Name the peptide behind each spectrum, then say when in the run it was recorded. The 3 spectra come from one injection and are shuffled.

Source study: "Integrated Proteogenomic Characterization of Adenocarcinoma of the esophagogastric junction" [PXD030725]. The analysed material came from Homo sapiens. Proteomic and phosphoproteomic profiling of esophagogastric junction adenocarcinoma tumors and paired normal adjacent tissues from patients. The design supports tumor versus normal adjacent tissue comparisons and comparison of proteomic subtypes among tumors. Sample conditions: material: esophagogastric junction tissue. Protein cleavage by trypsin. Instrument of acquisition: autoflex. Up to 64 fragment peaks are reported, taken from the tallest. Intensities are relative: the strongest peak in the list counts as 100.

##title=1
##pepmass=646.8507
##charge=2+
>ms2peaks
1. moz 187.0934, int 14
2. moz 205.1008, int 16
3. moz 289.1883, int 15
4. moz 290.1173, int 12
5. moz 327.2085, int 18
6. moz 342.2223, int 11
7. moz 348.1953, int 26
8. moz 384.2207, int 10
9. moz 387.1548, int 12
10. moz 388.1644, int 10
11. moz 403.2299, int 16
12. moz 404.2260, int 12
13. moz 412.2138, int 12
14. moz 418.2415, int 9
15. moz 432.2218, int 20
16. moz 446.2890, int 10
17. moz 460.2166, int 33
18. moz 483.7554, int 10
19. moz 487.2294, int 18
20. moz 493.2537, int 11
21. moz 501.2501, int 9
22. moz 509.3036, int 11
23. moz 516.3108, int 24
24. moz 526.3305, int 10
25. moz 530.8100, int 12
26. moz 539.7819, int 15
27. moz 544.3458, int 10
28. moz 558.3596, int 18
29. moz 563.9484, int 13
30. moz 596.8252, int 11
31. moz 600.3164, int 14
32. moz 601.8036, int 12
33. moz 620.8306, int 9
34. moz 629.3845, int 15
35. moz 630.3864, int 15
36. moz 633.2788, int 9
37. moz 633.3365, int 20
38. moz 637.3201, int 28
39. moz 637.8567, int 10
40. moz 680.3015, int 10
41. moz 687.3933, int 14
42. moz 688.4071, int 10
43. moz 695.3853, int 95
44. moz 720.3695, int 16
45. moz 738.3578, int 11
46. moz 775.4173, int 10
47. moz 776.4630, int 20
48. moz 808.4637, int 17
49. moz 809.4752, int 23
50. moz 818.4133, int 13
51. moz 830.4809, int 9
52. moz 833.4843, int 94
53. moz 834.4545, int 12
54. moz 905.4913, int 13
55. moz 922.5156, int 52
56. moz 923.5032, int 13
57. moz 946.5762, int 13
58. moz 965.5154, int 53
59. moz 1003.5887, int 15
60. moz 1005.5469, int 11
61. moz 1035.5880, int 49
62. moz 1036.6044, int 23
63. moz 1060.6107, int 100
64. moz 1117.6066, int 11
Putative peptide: TMGGLGFIILDR, very strong, 99%
Peak annotations: a2 (205.1008), b3 (290.1173), y3 (403.2299), b5 (460.2166), y4 (516.3108), y10 2+ (530.8100), precursor-H2O 2+ (637.8567), y6 (776.4630), y7 (833.4843), y8 (946.5762), y9 (1003.5887), y10 (1060.6107)
RT (min): 77.8

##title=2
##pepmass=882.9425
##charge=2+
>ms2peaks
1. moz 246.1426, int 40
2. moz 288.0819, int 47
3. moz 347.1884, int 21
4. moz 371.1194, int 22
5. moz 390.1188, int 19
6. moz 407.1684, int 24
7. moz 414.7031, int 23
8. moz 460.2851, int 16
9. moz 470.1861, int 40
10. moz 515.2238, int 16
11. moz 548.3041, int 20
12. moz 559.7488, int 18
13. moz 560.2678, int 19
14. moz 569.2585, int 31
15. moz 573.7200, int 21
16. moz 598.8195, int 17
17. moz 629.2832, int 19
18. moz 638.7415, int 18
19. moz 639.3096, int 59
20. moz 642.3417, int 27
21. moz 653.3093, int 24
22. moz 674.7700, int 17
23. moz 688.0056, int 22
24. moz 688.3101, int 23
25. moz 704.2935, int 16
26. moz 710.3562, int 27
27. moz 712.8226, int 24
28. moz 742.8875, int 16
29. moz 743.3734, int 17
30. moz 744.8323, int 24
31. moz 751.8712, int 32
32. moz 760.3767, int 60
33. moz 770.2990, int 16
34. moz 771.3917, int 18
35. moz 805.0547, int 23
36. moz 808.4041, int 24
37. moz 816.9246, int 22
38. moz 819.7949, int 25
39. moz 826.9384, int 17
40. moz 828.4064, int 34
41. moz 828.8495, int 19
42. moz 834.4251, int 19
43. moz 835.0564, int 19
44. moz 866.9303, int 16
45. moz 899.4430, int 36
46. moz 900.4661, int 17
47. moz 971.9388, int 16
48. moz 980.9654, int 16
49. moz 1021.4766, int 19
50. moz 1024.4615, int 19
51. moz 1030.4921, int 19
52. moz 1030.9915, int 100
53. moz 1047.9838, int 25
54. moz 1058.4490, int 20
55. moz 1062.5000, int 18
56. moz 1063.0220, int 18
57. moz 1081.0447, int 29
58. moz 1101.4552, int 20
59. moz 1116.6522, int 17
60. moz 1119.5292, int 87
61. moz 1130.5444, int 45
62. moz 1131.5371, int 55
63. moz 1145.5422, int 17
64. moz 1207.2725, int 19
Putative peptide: IITGQEEGAYGWITIN, very strong, 99%
Peak annotations: y2 (246.1426), y3 (347.1884), y4 (460.2851), b6 (642.3417), b7 (771.3917), b8 (828.4064), b9 (899.4430), b10 (1062.5000), b11 (1119.5292)
RT (min): 75.8

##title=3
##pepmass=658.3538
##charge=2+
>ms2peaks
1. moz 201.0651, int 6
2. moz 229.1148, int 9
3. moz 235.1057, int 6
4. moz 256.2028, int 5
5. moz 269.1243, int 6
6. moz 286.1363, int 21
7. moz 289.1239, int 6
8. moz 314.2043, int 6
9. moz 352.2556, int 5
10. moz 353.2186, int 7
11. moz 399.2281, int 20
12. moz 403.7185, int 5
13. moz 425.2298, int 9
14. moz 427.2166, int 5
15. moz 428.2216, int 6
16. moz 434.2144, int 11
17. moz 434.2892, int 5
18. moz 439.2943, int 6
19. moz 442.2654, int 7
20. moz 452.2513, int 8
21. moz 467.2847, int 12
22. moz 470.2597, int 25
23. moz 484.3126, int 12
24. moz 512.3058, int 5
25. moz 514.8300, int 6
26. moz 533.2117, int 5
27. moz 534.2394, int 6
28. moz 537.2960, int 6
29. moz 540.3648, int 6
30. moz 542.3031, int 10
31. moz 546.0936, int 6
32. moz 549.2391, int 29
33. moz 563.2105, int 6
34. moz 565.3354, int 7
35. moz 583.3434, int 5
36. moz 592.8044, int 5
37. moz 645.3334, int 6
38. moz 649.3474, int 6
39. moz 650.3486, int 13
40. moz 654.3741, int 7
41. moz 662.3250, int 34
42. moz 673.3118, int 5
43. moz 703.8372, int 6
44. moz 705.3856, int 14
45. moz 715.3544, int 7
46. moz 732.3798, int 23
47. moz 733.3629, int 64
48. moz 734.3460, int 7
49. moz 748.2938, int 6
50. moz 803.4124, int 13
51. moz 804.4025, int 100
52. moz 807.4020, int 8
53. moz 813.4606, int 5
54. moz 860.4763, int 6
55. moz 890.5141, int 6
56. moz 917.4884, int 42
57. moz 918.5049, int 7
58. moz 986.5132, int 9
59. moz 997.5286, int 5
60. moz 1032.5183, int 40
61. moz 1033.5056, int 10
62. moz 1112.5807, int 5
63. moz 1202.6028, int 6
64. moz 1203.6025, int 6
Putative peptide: IGLDLAALN[+0.9840]MQR, strong, 95%
Peak annotations: a3 (256.2028), internal GLD (286.1363), b4 (399.2281), y3 (434.2144), a5 (484.3126), b5 (512.3058), y4 (549.2391), b6-H2O (565.3354), b6 (583.3434), y11-H2O 2+ (592.8044), precursor-H2O 2+ (649.3474), b7 (654.3741), y5 (662.3250), y6 (733.3629), y7 (804.4025), y8 (917.4884), y9 (1032.5183), y11 (1202.6028), y11 M+1 (1203.6025)
RT (min): 68.4